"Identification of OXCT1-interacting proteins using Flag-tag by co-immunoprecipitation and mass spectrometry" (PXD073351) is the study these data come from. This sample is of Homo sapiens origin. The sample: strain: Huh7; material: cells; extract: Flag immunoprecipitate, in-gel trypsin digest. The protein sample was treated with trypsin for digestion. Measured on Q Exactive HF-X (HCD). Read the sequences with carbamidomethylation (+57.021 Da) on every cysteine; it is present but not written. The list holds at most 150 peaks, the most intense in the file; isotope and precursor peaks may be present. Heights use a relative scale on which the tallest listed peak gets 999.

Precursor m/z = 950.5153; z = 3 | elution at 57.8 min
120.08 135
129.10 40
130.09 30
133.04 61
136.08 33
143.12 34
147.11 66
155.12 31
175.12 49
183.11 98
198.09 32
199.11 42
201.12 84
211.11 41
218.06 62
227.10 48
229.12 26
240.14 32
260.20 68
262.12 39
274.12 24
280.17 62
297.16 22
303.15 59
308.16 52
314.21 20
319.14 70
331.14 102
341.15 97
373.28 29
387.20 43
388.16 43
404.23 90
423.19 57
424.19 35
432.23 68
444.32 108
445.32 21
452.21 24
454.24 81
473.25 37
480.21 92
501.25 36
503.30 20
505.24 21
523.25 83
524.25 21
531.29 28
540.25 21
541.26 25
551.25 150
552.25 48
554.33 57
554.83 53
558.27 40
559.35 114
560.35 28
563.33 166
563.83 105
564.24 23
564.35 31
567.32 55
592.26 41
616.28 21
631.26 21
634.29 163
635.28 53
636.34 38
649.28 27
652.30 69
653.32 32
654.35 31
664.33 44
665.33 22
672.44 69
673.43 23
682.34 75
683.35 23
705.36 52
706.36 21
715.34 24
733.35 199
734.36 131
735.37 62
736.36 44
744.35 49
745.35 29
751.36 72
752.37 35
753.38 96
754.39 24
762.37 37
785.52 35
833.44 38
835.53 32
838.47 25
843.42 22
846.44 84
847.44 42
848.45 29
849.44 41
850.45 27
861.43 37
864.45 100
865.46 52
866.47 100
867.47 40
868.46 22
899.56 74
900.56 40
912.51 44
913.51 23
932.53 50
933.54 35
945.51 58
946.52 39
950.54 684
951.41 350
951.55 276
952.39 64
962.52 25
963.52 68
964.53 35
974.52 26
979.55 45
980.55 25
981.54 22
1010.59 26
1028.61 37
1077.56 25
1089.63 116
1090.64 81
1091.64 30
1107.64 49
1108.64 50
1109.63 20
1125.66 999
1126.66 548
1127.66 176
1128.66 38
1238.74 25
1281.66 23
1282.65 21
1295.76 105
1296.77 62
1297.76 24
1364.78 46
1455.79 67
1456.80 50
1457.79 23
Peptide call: no confident match